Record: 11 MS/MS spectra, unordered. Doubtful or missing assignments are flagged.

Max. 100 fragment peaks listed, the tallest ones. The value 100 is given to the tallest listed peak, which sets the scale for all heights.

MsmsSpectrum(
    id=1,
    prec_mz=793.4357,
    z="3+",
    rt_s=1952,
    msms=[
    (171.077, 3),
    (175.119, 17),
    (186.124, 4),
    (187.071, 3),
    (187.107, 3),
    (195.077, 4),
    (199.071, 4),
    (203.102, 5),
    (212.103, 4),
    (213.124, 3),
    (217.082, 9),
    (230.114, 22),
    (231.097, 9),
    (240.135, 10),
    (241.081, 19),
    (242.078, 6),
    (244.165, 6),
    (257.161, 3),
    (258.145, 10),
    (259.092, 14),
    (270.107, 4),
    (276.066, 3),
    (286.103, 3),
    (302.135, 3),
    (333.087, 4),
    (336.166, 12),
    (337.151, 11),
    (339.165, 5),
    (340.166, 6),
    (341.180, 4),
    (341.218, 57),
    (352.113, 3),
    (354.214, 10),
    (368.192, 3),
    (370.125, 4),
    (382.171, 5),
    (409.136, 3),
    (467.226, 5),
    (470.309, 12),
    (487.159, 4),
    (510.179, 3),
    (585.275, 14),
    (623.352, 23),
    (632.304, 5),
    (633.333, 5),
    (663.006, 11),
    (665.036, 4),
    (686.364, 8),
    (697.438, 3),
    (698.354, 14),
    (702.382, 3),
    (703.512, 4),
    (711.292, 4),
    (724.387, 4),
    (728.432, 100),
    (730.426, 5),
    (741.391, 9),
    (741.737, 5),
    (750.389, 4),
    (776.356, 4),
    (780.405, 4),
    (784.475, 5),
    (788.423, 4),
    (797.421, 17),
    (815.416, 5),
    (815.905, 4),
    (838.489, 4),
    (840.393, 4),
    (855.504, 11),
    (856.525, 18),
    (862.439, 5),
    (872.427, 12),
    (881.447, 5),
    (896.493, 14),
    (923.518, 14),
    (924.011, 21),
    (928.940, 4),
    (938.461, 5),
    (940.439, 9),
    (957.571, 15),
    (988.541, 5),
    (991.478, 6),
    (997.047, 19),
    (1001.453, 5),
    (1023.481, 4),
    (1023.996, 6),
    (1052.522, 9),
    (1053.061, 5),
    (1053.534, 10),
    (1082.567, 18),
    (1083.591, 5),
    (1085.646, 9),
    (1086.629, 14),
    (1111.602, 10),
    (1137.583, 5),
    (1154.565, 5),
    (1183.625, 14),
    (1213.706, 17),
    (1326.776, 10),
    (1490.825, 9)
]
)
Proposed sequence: GVTQFGNK[Carbamidomethyl]YIQQTKPLTLER
Confidence: 0.70
Fragment assignments: 175.12 (y1), 240.14 (b3-H2O), 258.15 (b3), 368.19 (b4-H2O), 728.43 (y6), 856.53 (y7), 872.43 (b8-NH3), 923.52 (y15 2+), 957.57 (y8), 988.54 (y16-NH3 2+), 997.05 (y16 2+), 1052.52 (b9), 1053.53 (b9 isotope), 1111.60 (y18 2+), 1213.71 (y10), 1326.78 (y11)

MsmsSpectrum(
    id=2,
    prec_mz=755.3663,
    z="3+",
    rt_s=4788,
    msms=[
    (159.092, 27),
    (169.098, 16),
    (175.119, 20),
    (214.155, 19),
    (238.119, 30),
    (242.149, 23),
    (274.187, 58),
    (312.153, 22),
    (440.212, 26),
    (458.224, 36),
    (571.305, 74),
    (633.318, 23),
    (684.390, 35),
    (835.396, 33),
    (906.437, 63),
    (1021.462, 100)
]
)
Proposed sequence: [Carbamidomethyl]-LASEILMQNWDAAMEDLTR
Confidence: 0.75
Fragment assignments: 159.09 (imm(W)), 175.12 (y1), 214.16 (a2), 242.15 (b2), 440.21 (b4-H2O), 458.22 (b4), 571.31 (b5), 633.32 (y5), 684.39 (b6), 835.40 (y7), 906.44 (y8), 1021.46 (y9)

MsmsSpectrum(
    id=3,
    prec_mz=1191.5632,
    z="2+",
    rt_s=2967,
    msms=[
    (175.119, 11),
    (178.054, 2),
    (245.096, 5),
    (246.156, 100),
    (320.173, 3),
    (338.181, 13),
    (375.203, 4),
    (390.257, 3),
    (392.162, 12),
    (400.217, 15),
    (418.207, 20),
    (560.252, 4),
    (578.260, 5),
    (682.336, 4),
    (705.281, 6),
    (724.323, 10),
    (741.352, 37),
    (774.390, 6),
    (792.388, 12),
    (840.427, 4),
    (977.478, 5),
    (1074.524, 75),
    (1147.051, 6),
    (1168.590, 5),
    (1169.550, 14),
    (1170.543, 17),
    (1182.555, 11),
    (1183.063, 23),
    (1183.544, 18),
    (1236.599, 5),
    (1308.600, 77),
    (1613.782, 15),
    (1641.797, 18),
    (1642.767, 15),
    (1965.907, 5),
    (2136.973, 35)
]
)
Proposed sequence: SIHLAC[Carbamidomethyl]TAGIFDAYVPPEGDAR + a sodium ion in place of a proton (+21.982 Da) (site open)
Confidence: 0.40
Fragment assignments: 175.12 (y1), 246.16 (y2), 320.17 (b3-H2O), 338.18 (b3), 418.21 (y4), 682.34 (b6), 724.32 (y7-NH3), 741.35 (y7), 840.43 (y8), 1074.52 (y10), 1182.56 (parent-H2O 2+), 1183.06 (parent-NH3 2+), 1308.60 (b12), 1613.78 (a15), 1641.80 (b15), 2136.97 (b20)

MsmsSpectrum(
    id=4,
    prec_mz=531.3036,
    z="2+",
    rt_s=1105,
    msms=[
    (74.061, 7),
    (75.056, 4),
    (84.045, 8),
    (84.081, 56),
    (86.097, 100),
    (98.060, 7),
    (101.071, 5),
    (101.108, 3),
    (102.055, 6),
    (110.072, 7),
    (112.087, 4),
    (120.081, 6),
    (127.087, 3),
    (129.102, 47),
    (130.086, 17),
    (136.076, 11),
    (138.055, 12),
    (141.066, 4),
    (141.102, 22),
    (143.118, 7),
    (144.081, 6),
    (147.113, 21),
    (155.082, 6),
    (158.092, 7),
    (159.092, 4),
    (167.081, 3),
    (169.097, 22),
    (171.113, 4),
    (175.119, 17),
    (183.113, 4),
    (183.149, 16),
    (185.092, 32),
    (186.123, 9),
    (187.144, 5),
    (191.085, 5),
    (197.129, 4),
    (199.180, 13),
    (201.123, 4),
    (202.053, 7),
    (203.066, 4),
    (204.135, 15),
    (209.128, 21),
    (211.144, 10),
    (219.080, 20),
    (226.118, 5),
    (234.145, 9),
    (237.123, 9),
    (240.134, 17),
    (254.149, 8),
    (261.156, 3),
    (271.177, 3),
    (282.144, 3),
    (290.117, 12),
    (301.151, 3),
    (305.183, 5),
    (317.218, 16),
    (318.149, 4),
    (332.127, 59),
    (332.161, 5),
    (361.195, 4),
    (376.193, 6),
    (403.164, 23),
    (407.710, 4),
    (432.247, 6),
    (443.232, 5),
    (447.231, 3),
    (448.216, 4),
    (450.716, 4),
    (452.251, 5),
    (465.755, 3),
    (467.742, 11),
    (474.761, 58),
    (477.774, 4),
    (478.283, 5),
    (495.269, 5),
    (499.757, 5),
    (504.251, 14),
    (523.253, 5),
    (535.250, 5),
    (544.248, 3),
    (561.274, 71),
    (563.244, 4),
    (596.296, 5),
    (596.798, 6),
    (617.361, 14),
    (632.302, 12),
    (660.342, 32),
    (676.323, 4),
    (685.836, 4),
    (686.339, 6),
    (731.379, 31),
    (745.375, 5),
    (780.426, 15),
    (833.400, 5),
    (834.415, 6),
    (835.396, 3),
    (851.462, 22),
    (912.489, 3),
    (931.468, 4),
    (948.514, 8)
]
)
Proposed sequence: LPAYK[Carbamidomethyl]DLGK
Confidence: 0.75
Fragment assignments: 84.08 (imm(K-NH3)), 86.10 (imm(L/I)), 101.11 (imm(K)), 129.10 (y1-H2O), 130.09 (y1-NH3), 136.08 (imm(Y)), 147.11 (y1), 183.15 (a2), 186.12 (y2-H2O), 204.14 (y2), 211.14 (b2), 317.22 (y3), 332.16 (int(PAY)), 432.25 (y4), 465.76 (y8-H2O 2+), 474.76 (y8 2+), 535.25 (int(AYK[Carbamidomethyl]D)), 617.36 (y5), 632.30 (int(PAYK[Carbamidomethyl]D)), 780.43 (y6), 851.46 (y7), 948.51 (y8)

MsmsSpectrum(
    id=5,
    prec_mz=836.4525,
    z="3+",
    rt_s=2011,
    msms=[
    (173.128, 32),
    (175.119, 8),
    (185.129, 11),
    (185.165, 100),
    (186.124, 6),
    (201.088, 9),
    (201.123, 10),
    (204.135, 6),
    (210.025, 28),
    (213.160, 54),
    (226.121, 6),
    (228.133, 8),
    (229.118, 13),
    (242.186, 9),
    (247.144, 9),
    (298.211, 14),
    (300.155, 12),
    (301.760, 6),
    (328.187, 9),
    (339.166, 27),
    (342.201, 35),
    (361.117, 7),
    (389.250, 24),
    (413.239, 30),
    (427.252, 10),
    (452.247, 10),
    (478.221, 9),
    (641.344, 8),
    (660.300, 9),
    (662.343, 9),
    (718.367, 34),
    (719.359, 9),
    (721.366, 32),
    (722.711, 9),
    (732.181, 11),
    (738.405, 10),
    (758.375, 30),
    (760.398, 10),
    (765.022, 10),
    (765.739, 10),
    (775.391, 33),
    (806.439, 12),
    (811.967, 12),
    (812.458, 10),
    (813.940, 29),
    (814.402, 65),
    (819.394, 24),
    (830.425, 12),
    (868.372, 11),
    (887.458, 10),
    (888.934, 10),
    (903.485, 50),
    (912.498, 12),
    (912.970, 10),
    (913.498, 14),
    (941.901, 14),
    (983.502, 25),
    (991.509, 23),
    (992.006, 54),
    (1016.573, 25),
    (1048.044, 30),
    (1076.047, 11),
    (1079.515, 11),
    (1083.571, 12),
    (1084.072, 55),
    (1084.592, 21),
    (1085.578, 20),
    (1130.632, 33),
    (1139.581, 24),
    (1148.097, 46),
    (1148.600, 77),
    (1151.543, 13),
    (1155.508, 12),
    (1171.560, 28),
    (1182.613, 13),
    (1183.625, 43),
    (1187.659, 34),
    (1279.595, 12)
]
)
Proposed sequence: LVEALC[Carbamidomethyl]AEHQINLIK[Carbamidomethyl]VDDNKK
Confidence: 0.10
Alternatives: LVEALC[Carbamidomethyl]AEHQINLIKVDD[Carbamidomethyl]NKK (prob. 0.10); LVEALC[Carbamidomethyl]AEHQINLIKVD[Carbamidomethyl]DNKK (prob. 0.10)
Localization is not certain.
Fragment assignments for the leading candidate: 185.17 (a2), 213.16 (b2), 300.16 (int(VEA)), 342.20 (b3), 361.12 (int(C[Carbamidomethyl]AE)), 389.25 (y3), 413.24 (b4), 452.25 (y7 2+), 718.37 (y6), 722.71 (y18 3+), 903.49 (y7), 991.51 (y16 2+), 992.01 (y16 2+ isotope), 1016.57 (y8), 1048.04 (y17 2+), 1083.57 (y18 2+), 1139.58 (y19-NH3 2+), 1148.10 (y19 2+), 1148.60 (y19 2+ isotope), 1151.54 (b10)

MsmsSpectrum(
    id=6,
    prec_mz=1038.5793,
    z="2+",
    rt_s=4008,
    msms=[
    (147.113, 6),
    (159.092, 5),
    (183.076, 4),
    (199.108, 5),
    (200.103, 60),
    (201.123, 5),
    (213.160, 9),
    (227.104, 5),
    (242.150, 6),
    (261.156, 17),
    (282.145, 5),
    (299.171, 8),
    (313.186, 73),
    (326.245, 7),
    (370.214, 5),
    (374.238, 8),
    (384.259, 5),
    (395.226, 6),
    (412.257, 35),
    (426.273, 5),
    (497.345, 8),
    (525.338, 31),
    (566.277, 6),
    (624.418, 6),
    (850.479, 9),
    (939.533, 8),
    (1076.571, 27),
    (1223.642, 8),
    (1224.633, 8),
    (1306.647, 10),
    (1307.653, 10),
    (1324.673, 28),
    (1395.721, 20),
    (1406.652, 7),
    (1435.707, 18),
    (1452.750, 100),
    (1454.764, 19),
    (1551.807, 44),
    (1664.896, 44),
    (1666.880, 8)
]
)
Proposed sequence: AQLVLVGATFPEGVGQLLNK with a sodium ion in place of a proton (+21.982 Da) (unlocalised)
Confidence: 0.90
Fragment assignments: 147.11 (y1), 183.08 (b2-NH3), 200.10 (b2), 213.16 (int(LV)), 242.15 (int(QL)), 261.16 (y2), 299.17 (int(GQL)), 313.19 (b3), 326.25 (int(LVL)), 374.24 (y3), 384.26 (a4), 395.23 (b4-NH3), 412.26 (b4), 497.35 (a5), 525.34 (b5), 1076.57 (y10), 1223.64 (y11), 1307.65 (y12-NH3), 1324.67 (y12), 1395.72 (y13), 1435.71 (y14-NH3), 1452.75 (y14), 1551.81 (y15), 1664.90 (y16)

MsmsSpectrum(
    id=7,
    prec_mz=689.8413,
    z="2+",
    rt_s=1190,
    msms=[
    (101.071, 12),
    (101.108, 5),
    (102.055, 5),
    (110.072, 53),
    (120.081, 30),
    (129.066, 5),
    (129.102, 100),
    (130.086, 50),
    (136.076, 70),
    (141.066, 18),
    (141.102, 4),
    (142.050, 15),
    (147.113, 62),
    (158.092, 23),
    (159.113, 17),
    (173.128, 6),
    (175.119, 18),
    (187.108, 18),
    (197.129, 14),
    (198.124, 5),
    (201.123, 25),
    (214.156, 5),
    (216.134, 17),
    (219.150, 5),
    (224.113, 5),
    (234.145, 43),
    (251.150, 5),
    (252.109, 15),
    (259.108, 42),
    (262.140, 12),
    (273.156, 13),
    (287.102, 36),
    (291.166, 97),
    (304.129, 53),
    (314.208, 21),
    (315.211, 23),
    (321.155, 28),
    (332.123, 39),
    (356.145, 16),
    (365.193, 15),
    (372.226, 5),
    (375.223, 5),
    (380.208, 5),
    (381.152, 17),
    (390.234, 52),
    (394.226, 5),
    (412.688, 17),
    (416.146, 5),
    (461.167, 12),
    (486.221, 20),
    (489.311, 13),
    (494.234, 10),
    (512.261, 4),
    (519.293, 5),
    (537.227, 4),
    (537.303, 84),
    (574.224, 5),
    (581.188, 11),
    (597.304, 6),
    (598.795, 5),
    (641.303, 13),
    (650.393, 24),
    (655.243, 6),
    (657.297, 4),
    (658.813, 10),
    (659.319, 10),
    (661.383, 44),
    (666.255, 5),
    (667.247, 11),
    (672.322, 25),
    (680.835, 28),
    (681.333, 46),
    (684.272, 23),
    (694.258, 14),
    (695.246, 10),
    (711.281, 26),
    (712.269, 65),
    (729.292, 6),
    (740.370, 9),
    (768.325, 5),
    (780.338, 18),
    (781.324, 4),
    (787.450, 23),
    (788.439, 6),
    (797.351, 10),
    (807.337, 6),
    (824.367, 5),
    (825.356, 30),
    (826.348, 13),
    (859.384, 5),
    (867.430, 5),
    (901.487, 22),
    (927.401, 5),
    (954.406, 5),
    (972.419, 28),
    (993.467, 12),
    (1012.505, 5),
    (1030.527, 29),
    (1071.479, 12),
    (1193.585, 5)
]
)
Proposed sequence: [Carbamidomethyl]-QYENHIFVGSK
Confidence: 0.35
Fragment assignments: 101.07 (imm(Q)), 101.11 (imm(K)), 102.06 (imm(E)), 110.07 (imm(H)), 120.08 (imm(F)), 129.10 (y1-H2O), 130.09 (y1-NH3), 136.08 (imm(Y)), 147.11 (y1), 158.09 (a1), 216.13 (y2-H2O), 224.11 (int(NH-CO)), 234.15 (y2), 251.15 (int(HI)), 252.11 (int(NH)), 273.16 (y3-H2O), 291.17 (y3), 321.16 (a2), 332.12 (b2-NH3), 356.15 (b5-H2O 2+), 365.19 (int(NHI)), 372.23 (y4-H2O), 381.15 (int(ENH)), 390.23 (y4), 394.23 (y7 2+), 412.69 (b6-H2O 2+), 461.17 (b3-NH3), 486.22 (b7-H2O 2+), 494.23 (int(ENHI)), 512.26 (int(NHIF)), 519.29 (y5-H2O), 537.30 (y5), 574.22 (b4-H2O), 597.30 (y10 2+), 650.39 (y6), 680.84 (parent-H2O 2+), 681.33 (parent-NH3 2+), 711.28 (b5-H2O), 712.27 (b5-NH3), 729.29 (b5), 787.45 (y7), 824.37 (b6-H2O), 825.36 (b6-NH3), 901.49 (y8), 972.42 (b7-NH3), 1030.53 (y9), 1071.48 (b8-NH3), 1193.59 (y10)

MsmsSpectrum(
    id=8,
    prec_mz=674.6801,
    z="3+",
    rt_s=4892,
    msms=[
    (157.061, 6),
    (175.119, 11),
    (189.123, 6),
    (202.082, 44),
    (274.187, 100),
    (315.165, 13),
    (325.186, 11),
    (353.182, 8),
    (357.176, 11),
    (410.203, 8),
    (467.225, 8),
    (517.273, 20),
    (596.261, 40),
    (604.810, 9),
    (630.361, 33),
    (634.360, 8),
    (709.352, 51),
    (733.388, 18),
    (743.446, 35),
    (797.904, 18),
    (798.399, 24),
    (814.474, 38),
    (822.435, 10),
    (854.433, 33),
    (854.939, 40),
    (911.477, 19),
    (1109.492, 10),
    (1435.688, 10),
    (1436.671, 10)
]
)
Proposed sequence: SNILEAWSEGVALLQDVR + a sodium ion in place of a proton (+21.982 Da) (site open)
Confidence: 0.90
Fragment assignments: 175.12 (y1), 202.08 (b2), 274.19 (y2), 315.17 (b3), 357.18 (int(LQD)), 517.27 (y4), 604.81 (y11 2+), 630.36 (y5), 733.39 (y13 2+), 743.45 (y6), 797.90 (y14 2+), 798.40 (y14 2+ isotope), 814.47 (y7), 854.43 (y15 2+), 854.94 (y15 2+ isotope), 1109.49 (b10)

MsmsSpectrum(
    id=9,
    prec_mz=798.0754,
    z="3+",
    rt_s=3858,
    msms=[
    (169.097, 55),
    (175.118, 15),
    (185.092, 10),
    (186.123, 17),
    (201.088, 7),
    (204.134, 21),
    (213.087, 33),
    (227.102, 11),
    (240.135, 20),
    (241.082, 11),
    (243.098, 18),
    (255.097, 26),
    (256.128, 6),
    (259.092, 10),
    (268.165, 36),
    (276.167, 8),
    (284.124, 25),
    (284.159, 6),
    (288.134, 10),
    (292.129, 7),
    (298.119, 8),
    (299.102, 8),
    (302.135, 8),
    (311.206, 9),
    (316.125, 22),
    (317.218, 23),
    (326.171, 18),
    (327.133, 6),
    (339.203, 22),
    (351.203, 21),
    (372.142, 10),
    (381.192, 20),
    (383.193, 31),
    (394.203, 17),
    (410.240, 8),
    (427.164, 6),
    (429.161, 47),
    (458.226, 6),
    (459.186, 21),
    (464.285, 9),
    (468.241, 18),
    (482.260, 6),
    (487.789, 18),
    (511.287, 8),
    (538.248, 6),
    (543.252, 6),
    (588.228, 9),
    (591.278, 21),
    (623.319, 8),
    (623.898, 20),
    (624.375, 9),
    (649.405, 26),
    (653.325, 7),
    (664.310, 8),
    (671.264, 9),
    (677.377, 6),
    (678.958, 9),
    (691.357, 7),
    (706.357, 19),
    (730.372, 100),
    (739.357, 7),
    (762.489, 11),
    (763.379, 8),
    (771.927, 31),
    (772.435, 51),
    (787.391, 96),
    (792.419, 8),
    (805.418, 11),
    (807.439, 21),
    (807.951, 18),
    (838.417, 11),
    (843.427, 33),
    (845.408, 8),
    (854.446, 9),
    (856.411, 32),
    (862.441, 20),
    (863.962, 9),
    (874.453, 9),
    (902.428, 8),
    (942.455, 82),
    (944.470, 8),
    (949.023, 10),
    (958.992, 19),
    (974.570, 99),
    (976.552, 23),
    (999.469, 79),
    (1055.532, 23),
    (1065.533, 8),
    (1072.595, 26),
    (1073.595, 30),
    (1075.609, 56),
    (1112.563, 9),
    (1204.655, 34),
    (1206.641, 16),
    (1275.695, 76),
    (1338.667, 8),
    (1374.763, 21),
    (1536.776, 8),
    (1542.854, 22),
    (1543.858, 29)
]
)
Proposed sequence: TSLSSPPWPEVVLPDPVEE[Carbamidomethyl]TR
Confidence: 0.20
Alternatives: TSLSSPPWPEVVLPDPVE[Carbamidomethyl]ETR (prob. 0.20)
Localization is not certain.
Fragment assignments for the leading candidate: 175.12 (y1), 276.17 (y2), 284.16 (b3-H2O), 394.20 (y6 2+), 458.23 (b5-H2O), 591.28 (y4), 787.39 (y6), 838.42 (b8-H2O), 856.41 (b8), 902.43 (y7), 958.99 (y16 2+), 999.47 (y8), 1112.56 (y9), 1536.78 (y13)

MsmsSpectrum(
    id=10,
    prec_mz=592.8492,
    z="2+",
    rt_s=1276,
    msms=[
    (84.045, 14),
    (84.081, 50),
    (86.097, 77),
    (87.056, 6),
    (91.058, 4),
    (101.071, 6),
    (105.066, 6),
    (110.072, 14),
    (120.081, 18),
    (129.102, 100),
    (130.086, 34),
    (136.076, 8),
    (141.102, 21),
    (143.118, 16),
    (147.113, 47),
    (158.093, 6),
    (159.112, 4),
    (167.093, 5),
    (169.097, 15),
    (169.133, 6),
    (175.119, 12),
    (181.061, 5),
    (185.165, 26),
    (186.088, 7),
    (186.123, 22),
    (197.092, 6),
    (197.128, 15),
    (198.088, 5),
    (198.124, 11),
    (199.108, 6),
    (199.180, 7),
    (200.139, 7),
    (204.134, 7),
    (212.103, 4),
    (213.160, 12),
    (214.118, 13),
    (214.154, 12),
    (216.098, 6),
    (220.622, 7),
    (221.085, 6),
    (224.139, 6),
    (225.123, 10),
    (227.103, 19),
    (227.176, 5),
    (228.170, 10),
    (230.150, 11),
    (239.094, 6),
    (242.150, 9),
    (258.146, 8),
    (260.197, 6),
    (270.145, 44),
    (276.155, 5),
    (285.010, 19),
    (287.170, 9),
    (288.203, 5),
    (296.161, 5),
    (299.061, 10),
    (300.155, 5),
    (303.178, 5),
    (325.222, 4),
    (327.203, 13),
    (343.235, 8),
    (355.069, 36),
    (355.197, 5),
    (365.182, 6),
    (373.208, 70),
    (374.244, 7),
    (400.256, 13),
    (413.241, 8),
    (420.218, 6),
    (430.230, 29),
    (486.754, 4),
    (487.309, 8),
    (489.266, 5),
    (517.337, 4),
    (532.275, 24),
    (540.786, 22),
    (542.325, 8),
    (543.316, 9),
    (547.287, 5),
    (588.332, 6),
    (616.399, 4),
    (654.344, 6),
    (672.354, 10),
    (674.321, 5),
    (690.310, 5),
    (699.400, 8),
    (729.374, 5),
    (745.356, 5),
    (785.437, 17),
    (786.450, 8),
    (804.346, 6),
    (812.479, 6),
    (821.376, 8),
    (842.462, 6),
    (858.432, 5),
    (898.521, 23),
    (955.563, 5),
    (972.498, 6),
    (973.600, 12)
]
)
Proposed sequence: TK[Carbamidomethyl]LIEGLPEK
Confidence: 0.40
Alternatives: [Carbamidomethyl]-TKLIEGLPEK (prob. 0.35)
Localization is not certain.
Fragment assignments for the leading candidate: 84.05 (imm(E-H2O)), 84.08 (imm(K-NH3)), 86.10 (imm(L/I)), 129.10 (y1-H2O), 130.09 (y1-NH3), 147.11 (y1), 258.15 (y2-H2O), 270.15 (b2-NH3), 276.16 (y2), 287.17 (b2), 300.16 (int(IEG)), 355.20 (y3-H2O), 373.21 (y3), 400.26 (b3), 413.24 (int(LIEG)), 542.33 (y9 2+), 543.32 (y5), 654.34 (y6-H2O), 672.35 (y6), 699.40 (b6), 785.44 (y7), 812.48 (b7), 898.52 (y8)

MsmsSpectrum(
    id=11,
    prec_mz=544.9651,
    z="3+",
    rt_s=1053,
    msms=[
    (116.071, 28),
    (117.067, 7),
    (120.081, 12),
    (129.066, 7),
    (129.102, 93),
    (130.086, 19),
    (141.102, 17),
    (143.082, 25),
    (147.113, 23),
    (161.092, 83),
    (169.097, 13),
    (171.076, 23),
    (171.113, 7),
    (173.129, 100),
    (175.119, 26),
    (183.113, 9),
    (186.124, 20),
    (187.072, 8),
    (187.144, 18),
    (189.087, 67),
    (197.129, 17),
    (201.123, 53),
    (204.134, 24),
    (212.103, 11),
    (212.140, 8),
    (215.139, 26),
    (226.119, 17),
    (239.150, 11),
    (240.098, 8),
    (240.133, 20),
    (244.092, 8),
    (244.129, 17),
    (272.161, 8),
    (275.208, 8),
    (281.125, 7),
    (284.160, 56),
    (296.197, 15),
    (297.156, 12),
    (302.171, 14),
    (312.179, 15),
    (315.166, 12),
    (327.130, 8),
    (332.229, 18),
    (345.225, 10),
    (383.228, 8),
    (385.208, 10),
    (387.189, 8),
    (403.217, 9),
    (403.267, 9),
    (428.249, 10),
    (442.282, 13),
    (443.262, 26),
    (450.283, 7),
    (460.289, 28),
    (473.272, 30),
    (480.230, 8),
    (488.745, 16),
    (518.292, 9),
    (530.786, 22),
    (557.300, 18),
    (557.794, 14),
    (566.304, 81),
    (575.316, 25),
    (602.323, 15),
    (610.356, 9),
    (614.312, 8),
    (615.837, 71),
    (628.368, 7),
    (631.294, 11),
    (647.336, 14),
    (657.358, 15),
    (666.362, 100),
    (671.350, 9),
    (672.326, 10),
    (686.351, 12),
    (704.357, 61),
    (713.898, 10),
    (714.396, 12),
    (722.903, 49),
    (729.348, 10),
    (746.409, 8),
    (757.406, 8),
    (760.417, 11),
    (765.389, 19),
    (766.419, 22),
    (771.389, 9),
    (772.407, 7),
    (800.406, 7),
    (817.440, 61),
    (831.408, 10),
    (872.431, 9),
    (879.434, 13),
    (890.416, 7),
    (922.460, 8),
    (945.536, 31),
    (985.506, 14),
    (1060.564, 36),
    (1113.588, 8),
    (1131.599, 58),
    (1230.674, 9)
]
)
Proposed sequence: TSLTVADKIEDQK[Carbamidomethyl]K
Confidence: 0.75
Fragment assignments: 129.10 (y1-H2O), 130.09 (y1-NH3), 147.11 (y1), 161.09 (a2), 171.08 (b2-H2O), 171.11 (int(VA)), 173.13 (int(SL-CO)), 183.11 (int(SL-H2O)), 187.07 (int(AD)), 187.14 (int(LT-CO)), 189.09 (b2), 197.13 (int(LT-H2O)), 201.12 (int(SL)), 215.14 (int(LT)), 244.09 (int(DQ)), 244.13 (int(DK)), 272.16 (int(TVA)), 284.16 (b3-H2O), 302.17 (b3), 315.17 (int(ADK)), 332.23 (y2), 385.21 (b4-H2O), 387.19 (int(TVAD)), 403.22 (b4), 428.25 (int(ADKI)), 443.26 (y3-NH3), 460.29 (y3), 473.27 (y7 2+), 530.79 (y8 2+), 557.30 (y4-H2O), 557.79 (y9-NH3 2+), 566.30 (y9 2+), 575.32 (y4), 615.84 (y10 2+), 657.36 (y11-H2O 2+), 666.36 (y11 2+), 686.35 (y5-H2O), 704.36 (y5), 713.90 (y12-H2O 2+), 714.40 (y12-NH3 2+), 722.90 (y12 2+), 766.42 (y13 2+), 817.44 (y6), 945.54 (y7), 1060.56 (y8), 1113.59 (y9-H2O), 1131.60 (y9), 1230.67 (y10)

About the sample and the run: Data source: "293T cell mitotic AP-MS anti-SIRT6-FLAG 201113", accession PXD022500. The sample is from Homo sapiens. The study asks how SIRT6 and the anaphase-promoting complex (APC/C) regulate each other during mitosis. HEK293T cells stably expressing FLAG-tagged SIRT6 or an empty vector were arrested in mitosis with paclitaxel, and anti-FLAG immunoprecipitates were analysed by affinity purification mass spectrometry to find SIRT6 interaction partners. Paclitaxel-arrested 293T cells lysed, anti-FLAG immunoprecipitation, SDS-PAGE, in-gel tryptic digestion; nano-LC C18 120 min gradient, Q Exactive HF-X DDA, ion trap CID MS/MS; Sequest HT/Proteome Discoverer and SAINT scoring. Sample details: strain: HEK293T; material: cells; treatment: paclitaxel (mitotic arrest); time: mitosis; medium: DMEM with 10% fetal bovine serum; extract: anti-FLAG immunoprecipitation, in-gel digest. The protease used was trypsin. Fragmentation technique: HCD.